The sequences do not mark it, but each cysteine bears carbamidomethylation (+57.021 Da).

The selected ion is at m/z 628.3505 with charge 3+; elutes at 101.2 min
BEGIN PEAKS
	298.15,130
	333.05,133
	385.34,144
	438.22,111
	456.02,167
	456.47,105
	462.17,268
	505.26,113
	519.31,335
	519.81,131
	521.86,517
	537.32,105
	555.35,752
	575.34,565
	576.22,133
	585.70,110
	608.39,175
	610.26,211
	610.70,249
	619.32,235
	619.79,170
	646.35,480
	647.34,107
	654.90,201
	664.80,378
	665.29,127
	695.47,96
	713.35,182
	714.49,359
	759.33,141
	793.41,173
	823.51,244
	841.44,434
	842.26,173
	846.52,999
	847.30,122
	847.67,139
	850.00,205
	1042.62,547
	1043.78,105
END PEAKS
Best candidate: ALLSAVASQPVSIAIEADK
Confidence in the match: 99%
Modifications: none
Elemental formula: C83H143N21O28
Calculated monoisotopic mass: 1882.0411 Da
Error: -6.1 ppm
Share of listed intensity explained: 85%
Bonds covered: 13 of 18
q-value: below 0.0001
Measured neutral mass: 1882.030 Da
Explained peaks: [(846.52, "y8"), (555.35, "b6"), (575.34, "y5"), (1042.62, "y10"), (521.86, "y10++"), (646.35, "y6"), (841.44, "b9"), (664.80, "y13++"), (714.49, "y14++"), (519.31, "b11++"), (462.17, "y4"), (823.51, "b9-H2O"), (619.32, "b13++"), (850.00, "y17++"), (654.90, "b14++"), (713.35, "b8"), (608.39, "b7-H2O"), (842.26, "b9 M+1"), (793.41, "y16++"), (385.34, "b4"), (759.33, "y7"), (333.05, "y3"), (576.22, "y5 M+1"), (298.15, "b3"), (438.22, "b5-H2O"), (585.70, "y11++"), (647.34, "y6 M+1"), (1043.78, "y10 M+1"), (537.32, "b6-H2O"), (695.47, "b8-H2O")]

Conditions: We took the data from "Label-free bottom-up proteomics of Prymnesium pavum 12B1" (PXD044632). Taxonomy: Prymnesium parvum. Enzyme: trypsin. Instrument: Orbitrap Fusion; fragmentation: CID. Fragment tolerance: 0.5 m/z.